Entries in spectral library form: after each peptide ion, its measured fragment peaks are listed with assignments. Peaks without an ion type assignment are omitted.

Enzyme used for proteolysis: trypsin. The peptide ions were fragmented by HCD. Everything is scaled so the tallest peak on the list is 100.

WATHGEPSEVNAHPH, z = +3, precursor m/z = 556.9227
(253.130 100) [y2]; (110.071 71) [immonium H]; (235.119 47) [y2-18]; (159.092 46) [immonium W];
(682.296 45) [b6]; (575.268 38) [y5]; (102.055 37) [immonium E]; (995.422 26) [b9];
(156.077 25) [y1]; (323.146 24) [int(NAH)]; (674.339 23) [y6]; (848.369 19) [b8-18];
(422.215 14) [int(VNAH)]; (461.227 13) [y4]; (425.179 11) [int(THGE)]; (324.130 10) [int(HGE)];
(239.114 10) [int(TH)]; (195.088 10) [int(HG)]; (214.119 9) [int(VN)]; (230.129 9) [a2];
(890.418 9) [y8]; (664.283 9) [b6-18]; (977.412 8) [b9-18]; (803.380 8) [y7];
(372.178 8) [y3-18]
ID confidence: high, 99%